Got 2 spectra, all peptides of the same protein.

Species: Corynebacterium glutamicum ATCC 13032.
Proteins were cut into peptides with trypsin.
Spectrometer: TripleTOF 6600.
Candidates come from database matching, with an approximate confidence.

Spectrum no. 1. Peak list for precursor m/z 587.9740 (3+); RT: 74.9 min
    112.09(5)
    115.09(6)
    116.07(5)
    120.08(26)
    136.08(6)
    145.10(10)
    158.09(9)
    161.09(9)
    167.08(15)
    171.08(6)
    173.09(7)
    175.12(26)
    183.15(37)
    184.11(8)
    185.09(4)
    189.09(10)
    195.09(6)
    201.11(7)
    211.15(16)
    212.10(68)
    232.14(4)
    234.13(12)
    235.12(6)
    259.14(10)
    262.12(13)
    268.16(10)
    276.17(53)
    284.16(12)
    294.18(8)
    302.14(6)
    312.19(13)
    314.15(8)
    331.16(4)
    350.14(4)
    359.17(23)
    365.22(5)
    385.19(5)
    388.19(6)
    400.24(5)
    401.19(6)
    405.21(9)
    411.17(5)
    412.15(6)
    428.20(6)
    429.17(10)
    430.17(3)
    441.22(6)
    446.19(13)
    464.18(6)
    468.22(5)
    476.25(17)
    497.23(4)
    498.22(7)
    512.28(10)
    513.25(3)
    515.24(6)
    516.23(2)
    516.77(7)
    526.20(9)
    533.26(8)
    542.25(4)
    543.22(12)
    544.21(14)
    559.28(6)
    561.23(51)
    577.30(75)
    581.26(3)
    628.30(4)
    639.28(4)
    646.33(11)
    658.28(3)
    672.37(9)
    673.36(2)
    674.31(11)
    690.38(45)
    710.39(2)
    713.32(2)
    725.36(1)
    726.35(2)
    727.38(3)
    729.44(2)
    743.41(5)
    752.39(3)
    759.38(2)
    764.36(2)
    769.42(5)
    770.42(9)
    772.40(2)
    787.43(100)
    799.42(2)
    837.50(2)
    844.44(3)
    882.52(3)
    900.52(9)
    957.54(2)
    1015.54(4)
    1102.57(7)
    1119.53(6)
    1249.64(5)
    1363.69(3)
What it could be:
1) TSIPNFSDIPLTAETR (99%)
Identified fragments: {"immonium R-NH3": 112.09, "immonium F": 120.08, "internal-TA-CO": 145.10, "y(1)-NH3+": 158.09, "a(2)+": 161.09, "b(2)-H2O+": 171.08, "internal-TA": 173.09, "y(1)+": 175.12, "internal-PN-CO": 184.11, "b(2)+": 189.09, "internal-PN": 212.10, "y(2)-NH3+": 259.14, "y(2)+": 276.17, "b(3)-H2O+": 284.16, "internal-PLT-H2O": 294.18, "internal-TAE": 302.14, "internal-PLT": 312.19, "internal-FSD": 350.14, "internal-PNF": 359.17, "y(3)-NH3+": 388.19, "y(3)+": 405.21, "internal-NFSD": 464.18, "y(4)+": 476.25, "y(5)-H2O+": 559.28, "internal-PNFSD": 561.23, "y(5)+": 577.30, "y(6)-H2O+": 672.37, "y(6)-NH3+": 673.36, "internal-PNFSDI": 674.31, "y(6)+": 690.38, "y(7)-H2O+": 769.42, "y(7)-NH3+": 770.42, "y(7)+": 787.43, "y(8)+": 900.52, "y(9)+": 1015.54, "y(10)+": 1102.57, "y(11)+": 1249.64, "y(12)+": 1363.69}

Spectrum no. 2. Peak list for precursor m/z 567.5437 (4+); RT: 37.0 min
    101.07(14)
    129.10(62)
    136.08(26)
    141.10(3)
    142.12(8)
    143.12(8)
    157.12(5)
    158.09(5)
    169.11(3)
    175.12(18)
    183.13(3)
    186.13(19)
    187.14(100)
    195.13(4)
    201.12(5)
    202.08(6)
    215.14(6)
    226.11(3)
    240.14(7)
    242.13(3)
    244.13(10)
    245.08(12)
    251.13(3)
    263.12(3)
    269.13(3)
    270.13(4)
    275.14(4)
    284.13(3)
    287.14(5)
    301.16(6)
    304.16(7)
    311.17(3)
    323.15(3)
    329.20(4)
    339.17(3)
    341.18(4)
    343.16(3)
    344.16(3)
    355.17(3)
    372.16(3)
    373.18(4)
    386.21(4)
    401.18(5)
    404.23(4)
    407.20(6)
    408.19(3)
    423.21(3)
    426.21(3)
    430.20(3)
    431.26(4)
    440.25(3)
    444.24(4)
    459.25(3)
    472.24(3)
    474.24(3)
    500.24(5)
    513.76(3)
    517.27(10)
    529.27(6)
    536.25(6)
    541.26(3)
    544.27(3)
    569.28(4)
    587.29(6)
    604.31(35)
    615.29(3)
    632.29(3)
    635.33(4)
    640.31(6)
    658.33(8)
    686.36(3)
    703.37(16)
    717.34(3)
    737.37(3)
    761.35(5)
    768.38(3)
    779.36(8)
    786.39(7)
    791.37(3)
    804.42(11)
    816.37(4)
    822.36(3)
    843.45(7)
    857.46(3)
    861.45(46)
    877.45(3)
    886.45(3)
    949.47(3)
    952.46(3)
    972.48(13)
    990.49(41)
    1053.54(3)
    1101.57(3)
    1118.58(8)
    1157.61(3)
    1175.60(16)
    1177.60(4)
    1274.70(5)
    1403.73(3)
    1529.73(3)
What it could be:
1) TLSGVYKDEVGKEGTVSNVER (99%)
Identified fragments: {"immonium Y": 136.08, "y(1)-NH3+": 158.09, "y(1)+": 175.12, "a(2)+": 187.14, "internal-SN": 202.08, "b(2)+": 215.14, "internal-DE": 245.08, "y(2)+": 304.16, "b(4)-H2O+": 341.18, "internal-NVE": 343.16, "y(3)-NH3+": 386.21, "internal-SNVE": 430.20, "b(5)-H2O+": 440.25, "internal-KDEV": 472.24, "y(4)-NH3+": 500.24, "y(4)+": 517.27, "y(5)+": 604.31, "y(6)-NH3+": 686.36, "y(6)+": 703.37, "y(7)+": 804.42, "y(8)+": 861.45, "y(9)-H2O+": 972.48, "y(9)+": 990.49, "y(10)-NH3+": 1101.57, "y(10)+": 1118.58, "y(11)-H2O+": 1157.61, "y(11)+": 1175.60, "y(13)+": 1403.73}

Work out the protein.
methylmalonyl-CoA mutase (Cgl1529, Q8NQA9).

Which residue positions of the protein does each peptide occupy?
TSIPNFSDIPLTAETR (2-17), TLSGVYKDEVGKEGTVSNVER (563-583).

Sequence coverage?
Coverage: 37 of 737 residues, 5%.